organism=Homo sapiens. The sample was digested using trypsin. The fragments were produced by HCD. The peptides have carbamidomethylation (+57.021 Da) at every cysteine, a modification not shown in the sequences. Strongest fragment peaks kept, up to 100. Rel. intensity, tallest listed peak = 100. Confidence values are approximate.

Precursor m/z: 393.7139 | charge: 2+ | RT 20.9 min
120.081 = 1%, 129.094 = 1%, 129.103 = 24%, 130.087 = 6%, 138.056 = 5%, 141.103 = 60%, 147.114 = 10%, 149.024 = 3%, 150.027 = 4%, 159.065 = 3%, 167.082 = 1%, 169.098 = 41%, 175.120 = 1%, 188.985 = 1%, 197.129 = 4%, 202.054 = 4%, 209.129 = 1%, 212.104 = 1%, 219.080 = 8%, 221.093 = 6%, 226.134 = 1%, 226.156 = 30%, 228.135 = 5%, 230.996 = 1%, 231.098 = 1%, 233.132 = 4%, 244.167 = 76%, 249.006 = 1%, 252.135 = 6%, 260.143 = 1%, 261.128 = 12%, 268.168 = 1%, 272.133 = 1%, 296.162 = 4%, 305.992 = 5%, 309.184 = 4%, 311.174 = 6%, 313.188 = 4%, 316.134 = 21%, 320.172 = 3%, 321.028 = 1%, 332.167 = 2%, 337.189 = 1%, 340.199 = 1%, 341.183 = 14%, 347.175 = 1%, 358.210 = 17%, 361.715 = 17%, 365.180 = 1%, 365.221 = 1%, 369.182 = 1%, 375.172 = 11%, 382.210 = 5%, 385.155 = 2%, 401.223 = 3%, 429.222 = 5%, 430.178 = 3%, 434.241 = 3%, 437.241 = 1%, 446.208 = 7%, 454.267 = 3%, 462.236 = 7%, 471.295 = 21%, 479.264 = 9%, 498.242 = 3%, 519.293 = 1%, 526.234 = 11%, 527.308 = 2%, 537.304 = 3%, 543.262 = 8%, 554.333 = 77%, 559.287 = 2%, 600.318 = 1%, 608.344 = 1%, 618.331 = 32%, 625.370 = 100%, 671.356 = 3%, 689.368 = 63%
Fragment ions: 129.103 is y1-H2O; 130.087 is y1-NH3; 141.103 is a2; 147.114 is y1; 169.098 is b2; 212.104 is int NP; 219.080 is int AM(+15.99); 226.156 is y2-H2O; 228.135 is int LN; 233.132 is int M(+15.99)L-CO; 244.167 is y2; 252.135 is b3-CH4SO; 261.128 is int M(+15.99)L; 316.134 is b3; 332.167 is int AM(+15.99)L; 340.199 is y3-H2O; 341.183 is y3-NH3; 358.210 is y3; 361.715 is precursor-CH4SO 2+; 365.221 is b4-CH4SO; 375.172 is int M(+15.99)LN; 401.223 is a4; 429.222 is b4; 446.208 is int AM(+15.99)LN; 454.267 is y4-NH3; 471.295 is y4; 479.264 is b5-CH4SO; 526.234 is b5-NH3; 543.262 is b5; 554.333 is y5-CH4SO; 618.331 is y5; 625.370 is y6-CH4SO; 689.368 is y6
Top hit: PAM(+15.99)LNPK
Match confidence: very strong
Molecular formula: C34H59N9O10S; Calculated monoisotopic mass: 785.4106 Da; Precursor error: +3.4 ppm; Matched intensity: 86%; Cleavages seen: 6 of 6; Protein's organism: Homo sapiens; Neutral mass: 785.413 Da; Order not fixed by the main ion series: none